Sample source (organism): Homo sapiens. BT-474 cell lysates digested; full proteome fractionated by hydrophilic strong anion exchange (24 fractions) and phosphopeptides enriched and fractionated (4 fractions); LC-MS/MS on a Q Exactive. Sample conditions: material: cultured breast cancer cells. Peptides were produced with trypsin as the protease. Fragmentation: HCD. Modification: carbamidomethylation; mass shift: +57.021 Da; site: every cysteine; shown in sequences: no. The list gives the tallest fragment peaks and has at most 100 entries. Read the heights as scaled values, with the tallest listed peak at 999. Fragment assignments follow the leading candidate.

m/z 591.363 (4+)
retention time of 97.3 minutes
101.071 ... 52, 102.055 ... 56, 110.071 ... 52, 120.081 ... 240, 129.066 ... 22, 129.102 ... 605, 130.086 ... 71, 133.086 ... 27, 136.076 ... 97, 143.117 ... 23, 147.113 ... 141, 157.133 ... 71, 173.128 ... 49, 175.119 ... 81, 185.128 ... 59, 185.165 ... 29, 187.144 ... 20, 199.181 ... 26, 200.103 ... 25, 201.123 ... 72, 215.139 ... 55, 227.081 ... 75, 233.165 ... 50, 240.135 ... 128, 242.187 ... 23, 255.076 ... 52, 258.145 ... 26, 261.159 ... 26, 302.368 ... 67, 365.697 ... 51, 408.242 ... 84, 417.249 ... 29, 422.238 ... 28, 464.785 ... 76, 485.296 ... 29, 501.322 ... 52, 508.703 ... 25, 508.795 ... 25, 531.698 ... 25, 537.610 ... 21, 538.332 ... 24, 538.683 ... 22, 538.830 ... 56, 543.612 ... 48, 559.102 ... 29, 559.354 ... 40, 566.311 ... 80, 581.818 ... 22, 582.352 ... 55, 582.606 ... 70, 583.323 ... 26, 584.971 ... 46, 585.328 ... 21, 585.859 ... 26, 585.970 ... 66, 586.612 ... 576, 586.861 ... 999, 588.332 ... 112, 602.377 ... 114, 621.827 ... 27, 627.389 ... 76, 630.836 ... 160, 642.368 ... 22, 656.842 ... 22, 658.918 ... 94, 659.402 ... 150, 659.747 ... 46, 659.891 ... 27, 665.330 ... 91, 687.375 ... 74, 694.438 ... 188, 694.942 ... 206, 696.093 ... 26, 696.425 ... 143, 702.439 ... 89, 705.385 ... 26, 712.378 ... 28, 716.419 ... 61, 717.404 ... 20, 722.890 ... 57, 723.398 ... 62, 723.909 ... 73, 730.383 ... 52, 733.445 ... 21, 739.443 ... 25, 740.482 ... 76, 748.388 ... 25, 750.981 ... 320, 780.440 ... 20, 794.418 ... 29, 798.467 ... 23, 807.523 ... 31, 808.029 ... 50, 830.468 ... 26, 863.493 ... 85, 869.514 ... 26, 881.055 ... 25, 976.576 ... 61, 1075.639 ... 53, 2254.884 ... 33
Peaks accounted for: 147.113 y1+ | 588.332 y5+ | 716.419 y6+ | 863.493 y7+ | 976.576 y8+ | 1075.639 y9+ | 538.332 y9++ | 602.377 y10++ | 658.918 y11++ | 694.438 y12++ | 750.981 y13++ | 807.523 y14++ | 538.683 y14+++ | 881.055 y15++ | 659.402 y17+++ | 258.145 b2+ | 748.388 b6+ | 696.093 b18+++ | 129.102 y1-H2O+ | 130.086 y1-NH3+ | 240.135 b2-H2O+ | 583.323 b5-H2O+ | 730.383 b6-H2O+ | 365.697 b6-H2O++ | 422.238 b7-H2O++ | 102.055 a1+ | 586.612 parent-H2O++++ | 586.861 parent-NH3++++ | 157.133 int. LA-CO | 185.128 int. LA | 200.103 int. AQ | 233.165 int. FI-CO | 242.187 int. LK | 261.159 int. FI | 101.071 immonium Q | 120.081 immonium F | 538.830 y9++ isotope | 694.942 y12++ isotope | 696.425 b18+++ isotope | 808.029 y14++ isotope
Top candidate: EKQSKFILALKVLFKAQLEK isolated at M+1 (0.90)
Modifications: none | Matched intensity: 65% | Backbone bonds with an ion: 15 of 19 | Protein match: Aurora kinase A (AURKA, O14965) | Location: 152-171 | Species: Homo sapiens | Order taken from the database: E1-K2, S4-K5, A16-L18